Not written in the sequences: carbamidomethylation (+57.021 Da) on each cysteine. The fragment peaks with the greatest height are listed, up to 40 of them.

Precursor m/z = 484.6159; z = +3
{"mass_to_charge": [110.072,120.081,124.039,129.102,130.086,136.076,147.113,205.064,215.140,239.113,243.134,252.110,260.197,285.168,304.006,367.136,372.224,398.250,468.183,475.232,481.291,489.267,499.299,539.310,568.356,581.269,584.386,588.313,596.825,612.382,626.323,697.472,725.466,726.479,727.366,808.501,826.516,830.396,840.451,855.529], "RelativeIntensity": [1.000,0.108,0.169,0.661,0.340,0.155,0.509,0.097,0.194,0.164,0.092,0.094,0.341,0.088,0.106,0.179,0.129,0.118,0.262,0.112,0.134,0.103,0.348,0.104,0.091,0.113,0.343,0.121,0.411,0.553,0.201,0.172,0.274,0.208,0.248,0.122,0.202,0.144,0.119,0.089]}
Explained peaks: y1 at 147.113; y2 at 260.197; y4 at 489.267; y5 at 626.323; y6 at 727.366; y7 at 840.451; b2 at 285.168; b3 at 398.250; b4 at 499.299; b5 at 612.382; b6 at 725.466; b7 at 826.516; b9++ at 539.310; b10++ at 596.825; y1-H2O at 129.102; y1-NH3 at 130.086; b4-H2O at 481.291; b7-H2O at 808.501; b10-NH3++ at 588.313; a5 at 584.386; a6 at 697.472; int(IT) at 215.140; int(TH) at 239.113; int(HN) at 252.110; int(HND) at 367.136; int(THND) at 468.183; immonium H at 110.072
Top candidate: RQITIITHNDIK (prob. 0.99)
Modified residues: none; Precursor error: +0.2 ppm; Intensity explained: 82%; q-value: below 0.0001; Protein: Transcription-repair-coupling factor (mfd, A0AAI8MJG0); Residues: 299-310; Observed mass: 1450.826 Da; Order taken from the database: R1-Q2

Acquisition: Sample origin: Helicobacter cinaedi CCUG 18818 = ATCC BAA-847. Recorded for this sample: strain: ATCC BAA-847. The peptides come from proteins digested with trypsin. The measurements were made on Q Exactive HF.